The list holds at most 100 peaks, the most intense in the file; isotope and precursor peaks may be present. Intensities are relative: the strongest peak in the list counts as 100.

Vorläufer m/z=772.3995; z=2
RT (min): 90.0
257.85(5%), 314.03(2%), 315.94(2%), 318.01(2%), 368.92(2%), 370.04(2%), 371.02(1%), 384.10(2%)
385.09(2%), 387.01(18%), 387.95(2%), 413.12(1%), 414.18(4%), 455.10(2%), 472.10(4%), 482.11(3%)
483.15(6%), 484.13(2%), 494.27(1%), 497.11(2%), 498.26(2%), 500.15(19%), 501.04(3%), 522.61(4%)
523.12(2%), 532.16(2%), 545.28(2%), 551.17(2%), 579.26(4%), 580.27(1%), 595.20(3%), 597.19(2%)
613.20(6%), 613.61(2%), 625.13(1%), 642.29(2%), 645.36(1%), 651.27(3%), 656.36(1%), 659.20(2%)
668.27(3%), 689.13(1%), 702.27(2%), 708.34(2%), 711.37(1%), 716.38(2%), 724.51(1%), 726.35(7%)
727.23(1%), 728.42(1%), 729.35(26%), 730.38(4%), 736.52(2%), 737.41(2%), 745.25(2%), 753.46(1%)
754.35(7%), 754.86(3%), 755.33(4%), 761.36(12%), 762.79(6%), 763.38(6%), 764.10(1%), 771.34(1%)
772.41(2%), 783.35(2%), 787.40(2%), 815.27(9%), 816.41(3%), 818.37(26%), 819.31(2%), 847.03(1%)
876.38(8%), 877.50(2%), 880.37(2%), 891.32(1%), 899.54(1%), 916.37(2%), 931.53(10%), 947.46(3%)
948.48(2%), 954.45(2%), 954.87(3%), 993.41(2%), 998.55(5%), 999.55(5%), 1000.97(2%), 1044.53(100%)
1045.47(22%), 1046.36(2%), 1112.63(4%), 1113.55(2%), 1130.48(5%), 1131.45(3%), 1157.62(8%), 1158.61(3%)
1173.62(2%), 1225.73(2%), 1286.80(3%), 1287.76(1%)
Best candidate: WAELPAFPSMPVAK
Estimated probability: 99%
Modified residues: none | Monoisotopic mass: 1542.7905 Da | Precursor mass error: -3.9 ppm | Bonds covered: 6 of 13 | Precursor neutral mass: 1542.784 Da
Assigned peaks: 387.01 [b3] | 387.95 [b3+i] | 414.18 [y4] | 472.10 [a4] | 482.11 [b4-H2O] | 500.15 [b4] | 501.04 [b4+i] | 597.19 [b5] | 651.27 [b6-NH3] | 668.27 [b6] | 729.35 [y7] | 730.38 [y7+i] | 763.38 [prec-H2O²⁺] | 815.27 [b7] | 816.41 [b7+i] | 876.38 [y8] | 877.50 [y8+i] | 947.46 [y9] | 948.48 [y9+i] | 1044.53 [y10] | 1045.47 [y10+i] | 1130.48 [b10] | 1131.45 [b10+i] | 1157.62 [y11] | 1158.61 [y11+i]

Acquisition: Taxon: Rhizobium cf. leguminosarum. Protease used: trypsin. Fragmentation by CID; spectra measured on LTQ Orbitrap Elite. Low-resolution MS/MS; allow 0.5 m/z on fragment masses.